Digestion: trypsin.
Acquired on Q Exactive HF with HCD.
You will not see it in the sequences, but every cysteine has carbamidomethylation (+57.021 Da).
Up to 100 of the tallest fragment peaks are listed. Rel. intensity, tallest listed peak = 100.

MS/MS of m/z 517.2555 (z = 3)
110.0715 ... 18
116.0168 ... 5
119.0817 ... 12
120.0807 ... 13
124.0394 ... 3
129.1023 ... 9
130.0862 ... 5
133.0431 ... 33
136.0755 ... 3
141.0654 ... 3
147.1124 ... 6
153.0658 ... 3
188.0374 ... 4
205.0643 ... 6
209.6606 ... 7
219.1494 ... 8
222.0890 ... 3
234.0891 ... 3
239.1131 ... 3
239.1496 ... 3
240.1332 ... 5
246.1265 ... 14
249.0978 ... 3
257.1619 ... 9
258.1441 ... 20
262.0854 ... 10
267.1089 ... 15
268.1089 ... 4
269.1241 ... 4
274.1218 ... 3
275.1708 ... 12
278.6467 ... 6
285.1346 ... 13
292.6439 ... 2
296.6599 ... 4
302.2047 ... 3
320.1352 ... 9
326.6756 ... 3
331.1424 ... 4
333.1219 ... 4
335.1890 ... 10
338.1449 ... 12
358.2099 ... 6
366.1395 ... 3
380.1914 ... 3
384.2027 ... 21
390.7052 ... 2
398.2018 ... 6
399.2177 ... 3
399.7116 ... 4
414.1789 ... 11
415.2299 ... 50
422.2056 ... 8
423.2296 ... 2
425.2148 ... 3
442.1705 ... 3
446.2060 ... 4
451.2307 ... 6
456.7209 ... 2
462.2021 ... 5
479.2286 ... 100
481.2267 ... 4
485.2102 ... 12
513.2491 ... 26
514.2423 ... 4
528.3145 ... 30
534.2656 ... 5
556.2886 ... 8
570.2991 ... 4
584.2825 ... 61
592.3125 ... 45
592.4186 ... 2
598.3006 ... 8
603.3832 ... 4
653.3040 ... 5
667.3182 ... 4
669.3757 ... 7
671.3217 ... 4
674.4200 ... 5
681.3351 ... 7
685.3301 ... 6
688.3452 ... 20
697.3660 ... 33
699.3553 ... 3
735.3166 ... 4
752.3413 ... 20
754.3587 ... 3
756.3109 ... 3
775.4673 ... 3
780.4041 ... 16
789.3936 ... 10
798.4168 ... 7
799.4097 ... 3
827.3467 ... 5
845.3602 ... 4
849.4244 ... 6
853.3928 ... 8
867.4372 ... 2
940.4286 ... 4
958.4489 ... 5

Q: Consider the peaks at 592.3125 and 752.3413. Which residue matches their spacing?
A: gap=160.0288; residue=cysteine (C) with carbamidomethylation; residue mass=160.0306

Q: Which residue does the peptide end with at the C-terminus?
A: K, that is, lysine.

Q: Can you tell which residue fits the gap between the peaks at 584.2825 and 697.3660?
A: Observed difference: 113.0835. Matching residue: leucine or isoleucine (L/I). Residue mass: 113.0841.

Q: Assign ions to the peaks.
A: H immonium (110.0715) | F immonium (120.0807) | y1-H2O (129.1023) | y1-NH3 (130.0862) | C(cam) immonium (133.0431) | y1 (147.1124) | GM[Oxidation] internal (205.0643) | a2 (219.1494) | TC-CO internal (234.0891) | HE-CO internal (239.1131) | CI-CO internal (246.1265) | HE-H2O internal (249.0978) | y2-H2O (257.1619) | y2-NH3 (258.1441) | TC internal (262.0854) | HE internal (267.1089) | CI internal (274.1218) | y2 (275.1708) | FH internal (285.1346) | b5++ (292.6439) | y5++ (296.6599) | HEA-H2O internal (320.1352) | CIG internal (331.1424) | GM[Oxidation]Q internal (333.1219) | HEA internal (338.1449) | y3-CH4SO (358.2099) | b3 (384.2027) | b7-H2O++ (390.7052) | b7++ (399.7116) | FHE internal (414.1789) | y4-CH4SO (415.2299) | y3 (422.2056) | AITC internal (446.2060) | HEAI internal (451.2307) | y4-NH3 (462.2021) | y4 (479.2286) | b4 (513.2491) | y5-CH4SO (528.3145) | a5 (556.2886) | b5 (584.2825) | y5 (592.3125) | a6 (669.3757) | y6-CH4SO (688.3452) | b6 (697.3660) | y6-NH3 (735.3166) | y6 (752.3413) | b7-H2O (780.4041) | y7-CH4SO (789.3936) | b7 (798.4168) | y7 (853.3928) | b8-H2O (940.4286) | b8 (958.4489)

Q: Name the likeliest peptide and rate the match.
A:
- VFHEAITCIGM[Oxidation]QK (prob. 99%)

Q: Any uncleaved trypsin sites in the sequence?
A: There are none.

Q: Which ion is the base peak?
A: m/z 479.2286 represents y4, namely the last 4 residues (GMQK), charge 1+.

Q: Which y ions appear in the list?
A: y1, y2, y3, y4, y5, y6 and y7.

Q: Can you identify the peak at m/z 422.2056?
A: The peak at m/z 422.2056 is assigned to y3, which represents the last 3 residues (MQK), charge 1+.